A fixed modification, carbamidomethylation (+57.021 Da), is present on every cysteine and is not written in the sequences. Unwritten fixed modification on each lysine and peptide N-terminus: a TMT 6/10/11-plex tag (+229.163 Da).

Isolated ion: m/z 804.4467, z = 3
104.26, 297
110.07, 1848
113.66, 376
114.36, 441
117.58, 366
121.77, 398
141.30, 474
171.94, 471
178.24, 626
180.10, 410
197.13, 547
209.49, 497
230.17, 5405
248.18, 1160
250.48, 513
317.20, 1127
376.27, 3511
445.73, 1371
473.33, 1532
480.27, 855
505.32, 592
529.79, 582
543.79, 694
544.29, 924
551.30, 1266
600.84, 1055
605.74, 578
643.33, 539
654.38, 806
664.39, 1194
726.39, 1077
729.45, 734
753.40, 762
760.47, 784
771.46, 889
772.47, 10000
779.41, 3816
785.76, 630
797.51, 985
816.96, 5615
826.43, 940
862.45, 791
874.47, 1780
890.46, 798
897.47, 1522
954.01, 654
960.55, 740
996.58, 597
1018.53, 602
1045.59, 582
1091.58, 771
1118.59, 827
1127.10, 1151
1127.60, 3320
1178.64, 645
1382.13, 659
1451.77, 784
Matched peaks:
230.17,whole tag
317.20,b1
376.27,y1
480.27,b2
505.32,y2
551.30,b3
664.39,b4
726.39,b9++
753.40,b10-NH3++
760.47,y5
779.41,b5
816.96,y11++
826.43,b11++
874.47,y12++
897.47,b13++
954.01,b14++
960.55,y7
1018.53,b15++
1451.77,b9
Candidate: SYALN[Deamidated]GKEEAEAALEK (0.99)
Explained intensity: 45%; Bond coverage: 10 of 15; Taxon: Felis catus; Observed mass: 2410.318 Da

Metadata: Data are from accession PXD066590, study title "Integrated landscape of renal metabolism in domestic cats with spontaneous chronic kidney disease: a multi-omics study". The sample derives from Felis catus. Experimental condition: material: kidney cortex. The proteins underwent trypsin digestion. Instrument for these spectra: Orbitrap Fusion Lumos.